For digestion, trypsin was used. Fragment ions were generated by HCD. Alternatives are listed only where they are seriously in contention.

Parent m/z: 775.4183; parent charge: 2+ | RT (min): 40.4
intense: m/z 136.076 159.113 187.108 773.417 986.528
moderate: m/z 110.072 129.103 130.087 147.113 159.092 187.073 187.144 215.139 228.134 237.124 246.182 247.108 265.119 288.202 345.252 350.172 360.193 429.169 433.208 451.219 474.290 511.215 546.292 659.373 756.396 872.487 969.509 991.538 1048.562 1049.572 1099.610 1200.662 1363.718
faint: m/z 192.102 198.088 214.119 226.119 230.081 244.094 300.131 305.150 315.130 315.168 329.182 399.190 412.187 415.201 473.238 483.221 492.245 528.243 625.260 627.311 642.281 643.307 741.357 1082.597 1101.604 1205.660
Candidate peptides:
1) SVYTLNVNGQEVVK [very strong, 99%]
Modifications: none; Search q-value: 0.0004; Measured neutral mass: 1548.822 Da; Order not shown by the fragments: S1-V2, G9-Q10
Annotated peaks:
immonium Y 136.08
a2 159.11
y9 986.53
y7 773.42
b2 187.11
internal YT-18 247.11
y10 1099.61
internal YT 265.12
y8 872.49
b4-18 433.21
y6 659.37
y11 1200.66
y1 147.11
b3 350.17
b4 451.22
internal YT-28 237.12
y2 246.18
y1-18 129.10
y4 474.29
internal TL-28 187.14
y9-17 969.51
y1-17 130.09
y7-17 756.40
y12 1363.72
y3 345.25
b5-18 546.29
internal LN 228.13
internal TL 215.14
internal YTLN 492.25
internal TLN 329.18
internal NV 214.12
internal GQE 315.13
internal NGQ 300.13